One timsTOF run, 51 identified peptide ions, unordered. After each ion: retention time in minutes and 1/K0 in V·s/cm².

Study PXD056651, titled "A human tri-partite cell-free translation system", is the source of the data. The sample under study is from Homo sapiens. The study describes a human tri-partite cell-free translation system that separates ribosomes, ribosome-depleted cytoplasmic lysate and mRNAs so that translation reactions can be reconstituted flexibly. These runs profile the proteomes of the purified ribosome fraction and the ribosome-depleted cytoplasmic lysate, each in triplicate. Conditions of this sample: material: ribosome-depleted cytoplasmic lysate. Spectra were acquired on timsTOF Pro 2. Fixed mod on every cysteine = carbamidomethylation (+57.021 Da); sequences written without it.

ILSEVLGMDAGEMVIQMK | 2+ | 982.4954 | 104.0 min | 1.206
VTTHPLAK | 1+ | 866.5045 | 11.1 min | 1.153
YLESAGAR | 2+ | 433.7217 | 16.0 min | 0.751
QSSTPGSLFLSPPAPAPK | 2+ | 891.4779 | 77.0 min | 1.083
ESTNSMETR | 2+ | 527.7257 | 9.8 min | 0.816
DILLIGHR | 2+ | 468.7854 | 55.3 min | 0.844
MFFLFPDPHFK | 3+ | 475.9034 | 100.4 min | 0.769
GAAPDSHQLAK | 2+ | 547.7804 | 11.8 min | 0.865
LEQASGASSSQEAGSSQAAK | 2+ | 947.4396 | 13.3 min | 1.084
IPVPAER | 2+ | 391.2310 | 29.8 min | 0.738
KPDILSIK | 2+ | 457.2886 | 28.8 min | 0.789
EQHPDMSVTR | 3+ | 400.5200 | 17.8 min | 0.762
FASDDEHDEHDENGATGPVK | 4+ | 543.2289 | 18.5 min | 0.857
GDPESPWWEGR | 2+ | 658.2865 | 59.7 min | 0.913
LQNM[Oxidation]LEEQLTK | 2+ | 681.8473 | 47.3 min | 0.962
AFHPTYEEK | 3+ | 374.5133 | 19.3 min | 0.725
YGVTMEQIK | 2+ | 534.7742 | 45.5 min | 0.884
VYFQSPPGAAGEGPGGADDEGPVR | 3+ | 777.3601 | 60.8 min | 0.911
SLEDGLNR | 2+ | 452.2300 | 27.4 min | 0.770
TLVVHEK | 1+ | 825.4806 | 12.5 min | 1.164
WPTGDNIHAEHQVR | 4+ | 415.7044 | 29.0 min | 0.736
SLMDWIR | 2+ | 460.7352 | 83.3 min | 0.796
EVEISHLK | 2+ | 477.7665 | 25.5 min | 0.816
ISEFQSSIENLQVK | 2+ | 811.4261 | 70.7 min | 1.070
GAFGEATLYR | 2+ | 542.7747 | 50.8 min | 0.850
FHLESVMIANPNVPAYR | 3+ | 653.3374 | 77.7 min | 0.864
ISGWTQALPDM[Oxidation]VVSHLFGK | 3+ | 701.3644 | 103.8 min | 0.948
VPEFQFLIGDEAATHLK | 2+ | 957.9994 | 89.9 min | 1.212
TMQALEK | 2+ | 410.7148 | 18.6 min | 0.748
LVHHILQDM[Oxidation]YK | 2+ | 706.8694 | 25.2 min | 0.995
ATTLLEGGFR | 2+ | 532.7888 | 58.2 min | 0.838
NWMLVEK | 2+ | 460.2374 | 57.8 min | 0.815
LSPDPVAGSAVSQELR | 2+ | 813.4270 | 62.5 min | 1.042
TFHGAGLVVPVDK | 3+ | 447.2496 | 53.8 min | 0.762
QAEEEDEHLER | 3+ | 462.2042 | 13.2 min | 0.780
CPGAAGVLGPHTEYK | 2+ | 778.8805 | 36.6 min | 1.077
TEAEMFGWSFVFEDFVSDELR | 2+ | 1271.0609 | 105.8 min | 1.321
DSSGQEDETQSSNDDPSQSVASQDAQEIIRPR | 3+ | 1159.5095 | 58.3 min | 1.072
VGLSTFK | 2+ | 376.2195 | 40.3 min | 0.705
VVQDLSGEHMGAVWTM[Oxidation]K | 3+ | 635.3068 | 57.6 min | 0.902
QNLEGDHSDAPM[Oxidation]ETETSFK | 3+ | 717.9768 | 33.2 min | 0.871
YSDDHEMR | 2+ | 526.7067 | 9.5 min | 0.831
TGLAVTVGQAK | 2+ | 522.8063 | 40.6 min | 0.844
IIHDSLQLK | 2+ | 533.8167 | 36.1 min | 0.901
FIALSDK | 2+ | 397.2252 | 42.6 min | 0.745
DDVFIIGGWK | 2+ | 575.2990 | 91.2 min | 0.854
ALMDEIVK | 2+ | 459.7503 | 59.7 min | 0.794
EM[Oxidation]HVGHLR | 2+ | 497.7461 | 9.1 min | 0.825
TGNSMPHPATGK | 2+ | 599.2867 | 12.6 min | 0.858
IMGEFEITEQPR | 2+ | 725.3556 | 65.7 min | 0.989
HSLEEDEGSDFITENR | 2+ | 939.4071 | 46.2 min | 1.077